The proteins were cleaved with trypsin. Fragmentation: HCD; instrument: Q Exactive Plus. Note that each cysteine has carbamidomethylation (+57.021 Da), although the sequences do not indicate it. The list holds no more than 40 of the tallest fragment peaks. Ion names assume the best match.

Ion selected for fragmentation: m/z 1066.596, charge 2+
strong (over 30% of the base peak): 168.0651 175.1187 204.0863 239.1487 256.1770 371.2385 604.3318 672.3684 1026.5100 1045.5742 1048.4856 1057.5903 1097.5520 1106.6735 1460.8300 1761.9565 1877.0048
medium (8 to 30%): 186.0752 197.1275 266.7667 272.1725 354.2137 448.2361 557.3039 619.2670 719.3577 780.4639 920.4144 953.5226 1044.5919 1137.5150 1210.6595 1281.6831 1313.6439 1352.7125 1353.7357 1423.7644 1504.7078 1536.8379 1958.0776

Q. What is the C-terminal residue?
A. Arginine (R)

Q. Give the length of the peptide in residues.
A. 21 residues.

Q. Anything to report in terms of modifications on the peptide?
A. Nope.

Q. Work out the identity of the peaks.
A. 175.1187 is y1 | 197.1275 is internal-PV | 239.1487 is b2-NH3 | 256.1770 is b2 | 354.2137 is y3-NH3 | 371.2385 is y3 | 672.3684 is y6 | 780.4639 is b8 | 1026.5100 is y9 | 1057.5903 is precursor-H2O++ | 1097.5520 is y10 | 1106.6735 is b12 | 1210.6595 is y11 | 1281.6831 is y12 | 1352.7125 is y13 | 1423.7644 is y14 | 1460.8300 is b15 | 1536.8379 is y15 | 1761.9565 is b18 | 1877.0048 is y19 | 1958.0776 is b20

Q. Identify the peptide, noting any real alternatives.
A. VRPGSVLAAALAPQEATEPVR
Confidence: 0.99

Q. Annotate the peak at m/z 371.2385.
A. The peak at m/z 371.2385 belongs to y3, i.e. the last 3 residues (PVR), charge 1+.

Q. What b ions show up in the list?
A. b2, b8, b12, b15, b18 and b20.